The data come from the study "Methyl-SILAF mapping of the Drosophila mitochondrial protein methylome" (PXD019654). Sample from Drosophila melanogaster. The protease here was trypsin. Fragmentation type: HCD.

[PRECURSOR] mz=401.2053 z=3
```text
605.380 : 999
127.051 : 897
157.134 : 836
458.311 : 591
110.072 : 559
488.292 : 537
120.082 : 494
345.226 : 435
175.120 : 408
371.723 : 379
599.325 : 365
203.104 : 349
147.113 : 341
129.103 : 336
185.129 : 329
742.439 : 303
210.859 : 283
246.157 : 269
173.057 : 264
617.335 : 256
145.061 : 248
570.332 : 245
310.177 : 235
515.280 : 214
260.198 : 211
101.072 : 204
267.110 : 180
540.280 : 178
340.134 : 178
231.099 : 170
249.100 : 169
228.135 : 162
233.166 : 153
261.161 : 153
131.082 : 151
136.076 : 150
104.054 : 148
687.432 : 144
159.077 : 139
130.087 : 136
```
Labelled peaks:
mz,ion
175.120,y1
246.157,y2
345.226,y3
458.311,y4
605.380,y5
742.439,y6
371.723,y6^2
515.280,y9^2
173.057,b2
145.061,a2
131.082,SA-28 internal
159.077,SA internal
233.166,FL-28 internal
249.100,EH-18 internal
261.161,FL internal
267.110,EH internal
110.072,H immonium
120.082,F immonium
Best hit: GDSAEHFLVAR - confident
Mods: none | Explained intensity: 48% | Backbone bonds with an ion: 7 of 10 | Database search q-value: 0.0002 | From protein: rRNA methyltransferase 2, mitochondrial (Mrm2, Q9VDT6) | Observed mass: 1200.594 Da